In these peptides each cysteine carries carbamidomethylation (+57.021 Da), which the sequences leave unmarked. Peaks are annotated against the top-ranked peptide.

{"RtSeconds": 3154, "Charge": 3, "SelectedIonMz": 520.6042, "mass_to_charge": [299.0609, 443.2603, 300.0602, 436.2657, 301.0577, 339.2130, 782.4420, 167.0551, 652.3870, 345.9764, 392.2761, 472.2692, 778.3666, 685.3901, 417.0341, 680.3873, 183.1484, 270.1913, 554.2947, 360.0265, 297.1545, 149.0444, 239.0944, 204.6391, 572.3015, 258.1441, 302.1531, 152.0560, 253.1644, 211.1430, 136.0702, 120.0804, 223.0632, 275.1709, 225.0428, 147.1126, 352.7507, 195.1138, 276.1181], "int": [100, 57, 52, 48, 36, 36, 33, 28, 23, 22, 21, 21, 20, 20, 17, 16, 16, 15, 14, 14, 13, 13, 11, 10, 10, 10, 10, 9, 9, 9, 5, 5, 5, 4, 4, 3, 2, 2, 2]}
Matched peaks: y(1) +K (147.11), y(2) +Q (275.17), y(4) +PA (443.26), y(5) +E (572.30), y(6) +L (685.39), y(7) +P (782.44), b(2) +RL (270.19), b(6) (778.37), y(2)-NH3 (258.14), y(5)-H2O (554.29), b(2)-NH3 (253.16), b(3)-H3PO4 (339.21), b(4)-H3PO4 (436.27), b(6)-H3PO4 (680.39), int. PL-CO (183.15), int. PP (195.11), int. PL (211.14), int. PAQ (297.15), immonium F (120.08)
Suggested sequence: RLS[+79.9663]PPFPLEPAQK (0.99)
Modified residues: phosphorylation on S3
Chemical formula: C69H111N18O21P
Theoretical neutral mass: 1558.7909 Da
Precursor error: -0.1 ppm
Matched intensity: 46%
Bond coverage: 7 of 12
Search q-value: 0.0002
Protein's organism: Homo sapiens
Measured neutral mass: 1558.791 Da

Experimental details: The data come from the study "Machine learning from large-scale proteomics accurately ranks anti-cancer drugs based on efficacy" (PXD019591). The material is from Homo sapiens. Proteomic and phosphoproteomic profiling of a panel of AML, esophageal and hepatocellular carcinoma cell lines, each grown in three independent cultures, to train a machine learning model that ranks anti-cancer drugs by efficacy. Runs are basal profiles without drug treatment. Conditions of this sample: material: cancer cell line. Cleavage enzyme: trypsin. The mass spectrometer was Q Exactive Plus.